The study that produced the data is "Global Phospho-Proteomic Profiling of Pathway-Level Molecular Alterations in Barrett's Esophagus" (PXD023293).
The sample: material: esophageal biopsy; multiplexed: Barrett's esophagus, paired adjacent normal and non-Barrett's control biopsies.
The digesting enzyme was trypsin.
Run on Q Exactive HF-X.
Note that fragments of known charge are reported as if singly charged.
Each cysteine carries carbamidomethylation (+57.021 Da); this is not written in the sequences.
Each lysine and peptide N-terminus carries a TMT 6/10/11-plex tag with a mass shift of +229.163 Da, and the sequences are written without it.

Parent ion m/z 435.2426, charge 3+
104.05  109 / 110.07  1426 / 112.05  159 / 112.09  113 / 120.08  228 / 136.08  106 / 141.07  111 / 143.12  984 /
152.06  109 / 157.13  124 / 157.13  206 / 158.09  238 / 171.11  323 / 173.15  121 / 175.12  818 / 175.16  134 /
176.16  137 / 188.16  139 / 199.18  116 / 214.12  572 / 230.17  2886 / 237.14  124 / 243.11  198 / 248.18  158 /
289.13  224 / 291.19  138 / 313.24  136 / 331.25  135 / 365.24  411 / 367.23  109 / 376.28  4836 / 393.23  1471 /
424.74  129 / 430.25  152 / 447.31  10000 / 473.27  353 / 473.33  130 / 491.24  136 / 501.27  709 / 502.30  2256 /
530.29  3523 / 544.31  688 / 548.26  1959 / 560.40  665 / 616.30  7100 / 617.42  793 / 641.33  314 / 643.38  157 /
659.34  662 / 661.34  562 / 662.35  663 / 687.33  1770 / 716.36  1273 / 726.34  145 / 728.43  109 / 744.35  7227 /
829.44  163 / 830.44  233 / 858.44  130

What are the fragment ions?
104.05 -> imm. M, 110.07 -> imm. H, 112.09 -> imm. R-NH3, 136.08 -> imm. Y, 158.09 -> y1-NH3, 175.12 -> y1, 230.17 -> whole tag, 243.11 -> GAN internal, 289.13 -> y2-NH3, 365.24 -> a1, 393.23 -> b1, 491.24 -> y4, 502.30 -> a2, 530.29 -> b2, 548.26 -> y5, 643.38 -> b3, 661.34 -> y6

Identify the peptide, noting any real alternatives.
- YHIIGANMR - 0.99

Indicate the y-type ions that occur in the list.
y1, y4, y5 and y6.